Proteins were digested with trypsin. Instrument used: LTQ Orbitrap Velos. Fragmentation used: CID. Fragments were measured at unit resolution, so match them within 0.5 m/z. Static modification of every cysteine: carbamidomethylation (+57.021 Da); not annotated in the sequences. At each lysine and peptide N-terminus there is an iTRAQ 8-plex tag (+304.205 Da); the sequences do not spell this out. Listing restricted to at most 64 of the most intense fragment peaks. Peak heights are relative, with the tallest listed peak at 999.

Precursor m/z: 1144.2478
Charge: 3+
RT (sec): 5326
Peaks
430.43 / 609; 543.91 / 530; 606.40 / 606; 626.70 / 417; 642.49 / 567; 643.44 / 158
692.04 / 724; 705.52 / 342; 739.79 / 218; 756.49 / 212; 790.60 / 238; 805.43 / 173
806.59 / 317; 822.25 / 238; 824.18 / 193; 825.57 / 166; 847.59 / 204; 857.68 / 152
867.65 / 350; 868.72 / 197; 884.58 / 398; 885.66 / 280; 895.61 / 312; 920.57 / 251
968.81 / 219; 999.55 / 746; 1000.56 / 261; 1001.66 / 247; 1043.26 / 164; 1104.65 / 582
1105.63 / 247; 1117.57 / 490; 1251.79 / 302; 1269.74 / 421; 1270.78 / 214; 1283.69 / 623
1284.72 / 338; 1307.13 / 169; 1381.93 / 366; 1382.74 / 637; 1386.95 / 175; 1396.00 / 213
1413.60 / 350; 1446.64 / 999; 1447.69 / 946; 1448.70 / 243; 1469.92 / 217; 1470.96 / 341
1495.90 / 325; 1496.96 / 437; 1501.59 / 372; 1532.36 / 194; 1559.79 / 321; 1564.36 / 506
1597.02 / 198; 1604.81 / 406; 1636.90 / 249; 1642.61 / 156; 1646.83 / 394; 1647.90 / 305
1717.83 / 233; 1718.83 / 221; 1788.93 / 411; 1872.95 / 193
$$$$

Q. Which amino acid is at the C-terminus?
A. Arginine [R].

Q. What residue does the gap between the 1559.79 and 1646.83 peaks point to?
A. Between the peaks lies a gap of 87.04, matching serine (S), for which the residue mass is 87.03.

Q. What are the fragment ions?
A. 430.43 = y4; 642.49 = y6 +PD; 756.49 = y7 +N; 884.58 = y8 +Q; 999.55 = y9 +D; 1283.69 = y11 +FH; 1446.64 = y12 +Y; 1559.79 = y13 +I; 1646.83 = y14 +S; 824.18 = y14²⁺; 1717.83 = y15 +A; 1788.93 = y16 +A; 968.81 = y17²⁺ +M[+15.9949]; 1413.60 = y25²⁺; 1470.96 = y26²⁺ +D; 606.40 = b3 +SVD; 705.52 = b4 +V; 806.59 = b5 +T; 920.57 = b6 +N; 1269.74 = b9 +TTF; 1382.74 = b10 +L; 1495.90 = b11 +L; 822.25 = b12²⁺ +M[+15.9949]; 857.68 = b13²⁺ +A; 1501.59 = b24²⁺; 1104.65 = b8-H2O; 643.44 = y6 M+1; 885.66 = y8 M+1; 1000.56 = y9 M+1; 1270.78 = b9 M+1; 1284.72 = y11 M+1; 1447.69 = y12 M+1; 1647.90 = y14 M+1; 1718.83 = y15 M+1

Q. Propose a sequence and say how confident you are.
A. SVDVTNTTFLLM[+15.9949]AASIYFHDQNPDAALR, 99%